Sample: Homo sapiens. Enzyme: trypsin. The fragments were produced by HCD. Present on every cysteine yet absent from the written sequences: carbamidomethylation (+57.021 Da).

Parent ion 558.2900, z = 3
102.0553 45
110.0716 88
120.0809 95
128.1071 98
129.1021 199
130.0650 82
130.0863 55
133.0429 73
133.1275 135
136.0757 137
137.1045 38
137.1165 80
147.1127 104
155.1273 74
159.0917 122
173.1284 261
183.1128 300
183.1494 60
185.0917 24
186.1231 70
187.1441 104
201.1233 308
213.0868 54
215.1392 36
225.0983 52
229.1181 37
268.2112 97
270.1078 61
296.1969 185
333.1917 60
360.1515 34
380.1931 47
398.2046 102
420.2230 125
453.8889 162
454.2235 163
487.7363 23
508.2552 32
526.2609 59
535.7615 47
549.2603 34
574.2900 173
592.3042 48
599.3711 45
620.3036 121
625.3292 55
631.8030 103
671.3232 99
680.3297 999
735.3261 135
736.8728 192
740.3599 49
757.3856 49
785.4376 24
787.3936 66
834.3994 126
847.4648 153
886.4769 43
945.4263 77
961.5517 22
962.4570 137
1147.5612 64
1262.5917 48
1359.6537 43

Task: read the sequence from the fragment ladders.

Since the precursor at m/z 558.2900 has charge 3+, its neutral mass is 1671.848 Da.

y series | from C-terminus | start H2O + H+ (19.018):
y1 147.1127: +128.0949 = K
y2 333.1917: +186.0790 = W
y3 420.2230: +87.0313 = S
y4 549.2603: +129.0373 = E
y5 620.3036: +71.0433 = A
y6 735.3261: +115.0225 = D
y7 834.3994: +99.0733 = V
y8 962.4570: +128.0576 = Q
y? 1262.5917: +300.1347 = a gap (could be H + Y, or N + W, in either order)
y? 1359.6537: +97.0620 = P
Gap between the last y ion and the whole peptide (MH+): 313.20 = a gap, not read here

These steps get as far as [gap 313.20]P[gap 300.1347]QVDAESWK, leaving the gaps open.

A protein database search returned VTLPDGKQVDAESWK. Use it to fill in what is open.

- VTL: calculated 313.200, observed 313.20
- DGK: calculated 300.143, observed 300.1347
Peptide mass: 1671.847 Da (calculated).

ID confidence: high, 99%
Identified fragments:
147.1127	y1
333.1917	y2
420.2230	y3
549.2603	y4
620.3036	y5
735.3261	y6
834.3994	y7
962.4570	y8
574.2900	y10²⁺
1262.5917	y11
631.8030	y11²⁺
1359.6537	y12
680.3297	y12²⁺
453.8889	y12³⁺
736.8728	y13²⁺
787.3936	y14²⁺
201.1233	b2
129.1021	y1-H2O
130.0863	y1-NH3
945.4263	y8-NH3
671.3232	y12-H2O²⁺
183.1128	b2-H2O
296.1969	b3-H2O
173.1284	a2
185.0917	internal PD-CO
186.1231	internal GK
187.1441	internal TL-CO
213.0868	internal PD
215.1392	internal TL
270.1078	internal PDG
398.2046	internal PDGK
526.2609	internal PDGKQ
625.3292	internal PDGKQV
102.0553	Imm-E
159.0917	Imm-W
454.2235	y12³⁺ M+1